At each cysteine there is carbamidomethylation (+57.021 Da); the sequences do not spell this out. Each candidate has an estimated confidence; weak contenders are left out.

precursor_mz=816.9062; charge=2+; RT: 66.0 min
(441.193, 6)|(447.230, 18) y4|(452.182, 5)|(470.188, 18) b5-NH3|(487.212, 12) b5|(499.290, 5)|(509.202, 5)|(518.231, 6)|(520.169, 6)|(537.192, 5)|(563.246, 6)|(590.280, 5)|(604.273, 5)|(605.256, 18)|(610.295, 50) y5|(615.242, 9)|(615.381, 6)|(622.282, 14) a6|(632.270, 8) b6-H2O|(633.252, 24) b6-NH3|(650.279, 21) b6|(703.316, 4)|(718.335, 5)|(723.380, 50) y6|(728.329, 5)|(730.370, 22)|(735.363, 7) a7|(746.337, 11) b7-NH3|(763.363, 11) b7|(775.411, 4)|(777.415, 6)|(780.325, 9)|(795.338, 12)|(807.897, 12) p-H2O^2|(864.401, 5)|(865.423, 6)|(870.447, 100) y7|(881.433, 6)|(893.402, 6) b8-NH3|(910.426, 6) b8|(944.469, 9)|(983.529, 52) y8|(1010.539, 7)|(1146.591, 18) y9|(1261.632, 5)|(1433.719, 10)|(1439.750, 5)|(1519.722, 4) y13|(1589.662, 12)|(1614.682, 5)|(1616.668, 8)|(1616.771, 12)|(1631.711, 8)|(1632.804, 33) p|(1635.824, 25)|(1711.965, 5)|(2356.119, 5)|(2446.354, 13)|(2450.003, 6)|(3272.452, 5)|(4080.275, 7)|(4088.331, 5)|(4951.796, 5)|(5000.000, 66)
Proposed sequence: LSDGNYLFLYNSAR
Estimated probability: 99%
PTMs: none; Formula: C74H109N19O23; Monoisotopic mass: 1631.7944 Da; Precursor error: +2.1 ppm; Explained intensity: 55%; Backbone bonds with an ion: 7 of 13; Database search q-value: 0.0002; Neutral mass: 1631.798 Da

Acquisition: Taxonomy: Adineta vaga. Conditions of this sample: material: whole animal soluble protein extract. Proteins were subjected to digestion with trypsin. MS used: timsTOF Pro.